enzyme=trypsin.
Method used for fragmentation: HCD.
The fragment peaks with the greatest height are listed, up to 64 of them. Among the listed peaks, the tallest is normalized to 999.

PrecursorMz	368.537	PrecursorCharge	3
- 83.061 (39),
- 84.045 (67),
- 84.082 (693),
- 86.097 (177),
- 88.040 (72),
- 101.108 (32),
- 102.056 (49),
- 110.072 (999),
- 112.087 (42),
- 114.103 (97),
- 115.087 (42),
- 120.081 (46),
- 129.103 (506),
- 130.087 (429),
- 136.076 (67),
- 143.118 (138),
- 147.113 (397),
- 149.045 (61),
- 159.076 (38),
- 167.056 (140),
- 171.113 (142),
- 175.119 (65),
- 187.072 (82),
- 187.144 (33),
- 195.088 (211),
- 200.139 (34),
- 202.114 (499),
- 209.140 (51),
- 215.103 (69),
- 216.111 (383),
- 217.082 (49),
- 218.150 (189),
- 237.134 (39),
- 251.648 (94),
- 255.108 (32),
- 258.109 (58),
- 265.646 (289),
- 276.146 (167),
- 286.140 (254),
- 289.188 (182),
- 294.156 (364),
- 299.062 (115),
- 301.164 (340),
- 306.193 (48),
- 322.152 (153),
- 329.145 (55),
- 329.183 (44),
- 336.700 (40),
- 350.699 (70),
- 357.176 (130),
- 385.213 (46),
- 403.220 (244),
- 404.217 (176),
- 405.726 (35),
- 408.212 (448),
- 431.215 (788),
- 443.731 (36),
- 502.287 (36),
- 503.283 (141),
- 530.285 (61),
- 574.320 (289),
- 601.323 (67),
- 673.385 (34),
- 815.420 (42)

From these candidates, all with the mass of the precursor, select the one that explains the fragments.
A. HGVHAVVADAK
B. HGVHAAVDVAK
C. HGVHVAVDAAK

C, namely HGVHVAVDAAK.

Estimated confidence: 99%
Peak assignments: 84.082 imm(K-17), 88.040 imm(D), 101.108 imm(K), 110.072 imm(H), 129.103 y1-18, 130.087 y1-17, 143.118 internal VA-28, 147.113 y1, 159.076 internal DA-28, 171.113 internal VA, 187.072 internal DA, 195.088 b2, 200.139 y2-18, 209.140 internal VH-28, 215.103 internal VD, 216.111 b4(2+), 218.150 y2, 237.134 internal VH, 258.109 internal DAA, 265.646 b5(2+), 276.146 b3-18, 286.140 internal AVD, 289.188 y3, 294.156 b3, 301.164 b6(2+), 350.699 b7(2+), 357.176 internal AVDA, 403.220 a4, 404.217 y4, 405.726 y8(2+), 408.212 b8(2+), 431.215 b4, 443.731 b9(2+), 502.287 a5, 503.283 y5, 530.285 b5, 574.320 y6, 601.323 b6, 673.385 y7, 815.420 b8